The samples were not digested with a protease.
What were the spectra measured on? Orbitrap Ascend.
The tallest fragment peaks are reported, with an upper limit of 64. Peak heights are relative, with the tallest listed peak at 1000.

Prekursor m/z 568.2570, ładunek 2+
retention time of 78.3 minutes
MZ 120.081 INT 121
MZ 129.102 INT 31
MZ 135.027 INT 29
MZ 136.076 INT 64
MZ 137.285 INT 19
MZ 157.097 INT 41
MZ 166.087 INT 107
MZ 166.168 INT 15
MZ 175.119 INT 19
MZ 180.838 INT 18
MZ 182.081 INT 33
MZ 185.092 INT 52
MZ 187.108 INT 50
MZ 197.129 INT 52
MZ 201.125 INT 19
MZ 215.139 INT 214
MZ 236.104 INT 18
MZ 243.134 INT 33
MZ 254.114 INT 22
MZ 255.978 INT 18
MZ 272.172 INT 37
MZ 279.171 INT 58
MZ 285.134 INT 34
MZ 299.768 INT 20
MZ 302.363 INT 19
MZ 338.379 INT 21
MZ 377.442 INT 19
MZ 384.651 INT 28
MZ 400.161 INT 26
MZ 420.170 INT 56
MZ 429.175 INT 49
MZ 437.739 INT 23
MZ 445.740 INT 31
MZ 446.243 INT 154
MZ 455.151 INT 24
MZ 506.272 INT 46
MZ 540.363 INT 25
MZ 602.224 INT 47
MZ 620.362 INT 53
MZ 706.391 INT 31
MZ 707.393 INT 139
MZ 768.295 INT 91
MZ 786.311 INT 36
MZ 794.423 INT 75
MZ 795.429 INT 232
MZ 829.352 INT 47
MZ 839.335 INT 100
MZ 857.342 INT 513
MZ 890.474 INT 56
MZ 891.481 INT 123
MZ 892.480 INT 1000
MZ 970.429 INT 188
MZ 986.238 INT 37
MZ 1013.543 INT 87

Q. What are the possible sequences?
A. FHDSDPSALF
Confidence: near certain

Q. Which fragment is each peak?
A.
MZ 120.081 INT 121 imm. F
MZ 129.102 INT 31 n/a
MZ 135.027 INT 29 n/a
MZ 136.076 INT 64 n/a
MZ 137.285 INT 19 n/a
MZ 157.097 INT 41 n/a
MZ 166.087 INT 107 y1
MZ 166.168 INT 15 n/a
MZ 175.119 INT 19 n/a
MZ 180.838 INT 18 n/a
MZ 182.081 INT 33 n/a
MZ 185.092 INT 52 n/a
MZ 187.108 INT 50 n/a
MZ 197.129 INT 52 n/a
MZ 201.125 INT 19 n/a
MZ 215.139 INT 214 n/a
MZ 236.104 INT 18 n/a
MZ 243.134 INT 33 n/a
MZ 254.114 INT 22 n/a
MZ 255.978 INT 18 n/a
MZ 272.172 INT 37 n/a
MZ 279.171 INT 58 y2
MZ 285.134 INT 34 b2
MZ 299.768 INT 20 n/a
MZ 302.363 INT 19 n/a
MZ 338.379 INT 21 n/a
MZ 377.442 INT 19 n/a
MZ 384.651 INT 28 b7-H2O++
MZ 400.161 INT 26 b3
MZ 420.170 INT 56 b8-H2O++
MZ 429.175 INT 49 b8++
MZ 437.739 INT 23 n/a
MZ 445.740 INT 31 n/a
MZ 446.243 INT 154 n/a
MZ 455.151 INT 24 internal HDSD
MZ 506.272 INT 46 n/a
MZ 540.363 INT 25 n/a
MZ 602.224 INT 47 b5
MZ 620.362 INT 53 n/a
MZ 706.391 INT 31 n/a
MZ 707.393 INT 139 n/a
MZ 768.295 INT 91 b7-H2O
MZ 786.311 INT 36 b7
MZ 794.423 INT 75 n/a
MZ 795.429 INT 232 n/a
MZ 829.352 INT 47 a8
MZ 839.335 INT 100 b8-H2O
MZ 857.342 INT 513 b8
MZ 890.474 INT 56 n/a
MZ 891.481 INT 123 n/a
MZ 892.480 INT 1000 n/a
MZ 970.429 INT 188 b9
MZ 986.238 INT 37 n/a
MZ 1013.543 INT 87 n/a

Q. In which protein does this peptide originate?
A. Tribbles homolog 1 (TRIB1, Q96RU8), residues 284 to 293.